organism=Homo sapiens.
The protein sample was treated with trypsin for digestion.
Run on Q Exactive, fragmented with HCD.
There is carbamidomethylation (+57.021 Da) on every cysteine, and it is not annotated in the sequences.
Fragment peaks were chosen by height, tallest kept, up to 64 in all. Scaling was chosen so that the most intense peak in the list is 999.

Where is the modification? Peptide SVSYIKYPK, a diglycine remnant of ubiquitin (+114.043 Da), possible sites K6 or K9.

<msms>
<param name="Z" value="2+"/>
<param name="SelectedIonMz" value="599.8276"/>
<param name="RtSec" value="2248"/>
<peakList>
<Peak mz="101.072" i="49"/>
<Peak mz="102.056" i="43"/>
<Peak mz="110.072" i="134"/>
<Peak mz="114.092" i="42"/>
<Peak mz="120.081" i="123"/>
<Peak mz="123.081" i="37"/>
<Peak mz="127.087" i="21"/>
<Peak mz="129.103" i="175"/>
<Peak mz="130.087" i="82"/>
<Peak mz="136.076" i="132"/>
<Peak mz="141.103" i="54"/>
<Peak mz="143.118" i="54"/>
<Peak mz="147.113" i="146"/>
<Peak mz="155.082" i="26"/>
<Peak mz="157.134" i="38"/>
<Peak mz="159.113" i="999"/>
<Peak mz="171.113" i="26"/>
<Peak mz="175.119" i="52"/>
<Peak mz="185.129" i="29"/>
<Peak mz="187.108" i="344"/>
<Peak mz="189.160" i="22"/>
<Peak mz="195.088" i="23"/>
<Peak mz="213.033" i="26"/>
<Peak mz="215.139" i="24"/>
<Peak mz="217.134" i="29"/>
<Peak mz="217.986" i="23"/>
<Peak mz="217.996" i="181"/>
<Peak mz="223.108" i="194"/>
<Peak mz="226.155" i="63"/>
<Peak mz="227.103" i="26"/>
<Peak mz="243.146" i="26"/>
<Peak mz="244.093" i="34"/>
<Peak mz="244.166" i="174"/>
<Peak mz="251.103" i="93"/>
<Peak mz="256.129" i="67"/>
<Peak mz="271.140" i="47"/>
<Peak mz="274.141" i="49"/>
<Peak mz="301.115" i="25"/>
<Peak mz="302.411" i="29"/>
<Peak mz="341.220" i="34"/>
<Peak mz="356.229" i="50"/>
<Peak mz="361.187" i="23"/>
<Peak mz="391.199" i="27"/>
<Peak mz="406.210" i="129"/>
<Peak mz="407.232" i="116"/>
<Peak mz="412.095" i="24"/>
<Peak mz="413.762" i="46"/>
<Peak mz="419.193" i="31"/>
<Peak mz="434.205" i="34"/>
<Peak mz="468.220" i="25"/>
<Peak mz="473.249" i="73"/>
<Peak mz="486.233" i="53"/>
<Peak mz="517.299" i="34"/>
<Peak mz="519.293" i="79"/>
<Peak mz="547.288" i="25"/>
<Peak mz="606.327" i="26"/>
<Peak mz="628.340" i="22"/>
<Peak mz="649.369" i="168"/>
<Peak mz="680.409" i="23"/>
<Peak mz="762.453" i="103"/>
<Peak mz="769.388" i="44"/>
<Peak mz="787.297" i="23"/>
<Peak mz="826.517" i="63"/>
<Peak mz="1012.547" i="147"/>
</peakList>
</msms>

When tested against y1 at 147.113, y2 at 244.166 and y3 at 407.232, the placement at K6 holds and the placement at K9 does not. Localized to K6: SVSYIK[GG]YPK.

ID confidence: near certain
What each peak is:
- 147.113: y1
- 244.166: y2
- 407.232: y3
- 649.369: y4
- 762.453: y5
- 1012.547: y7
- 187.108: b2
- 274.141: b3
- 129.103: y1-H2O
- 130.087: y1-NH3
- 226.155: y2-H2O
- 256.129: b3-H2O
- 419.193: b4-H2O
- 159.113: a2
- 223.108: int SY-CO
- 251.103: int SY
- 356.229: int IK[GG]
- 406.210: int K[GG]Y
- 519.293: int YIK[GG]
- 606.327: int SYIK[GG]
- 136.076: immonium Y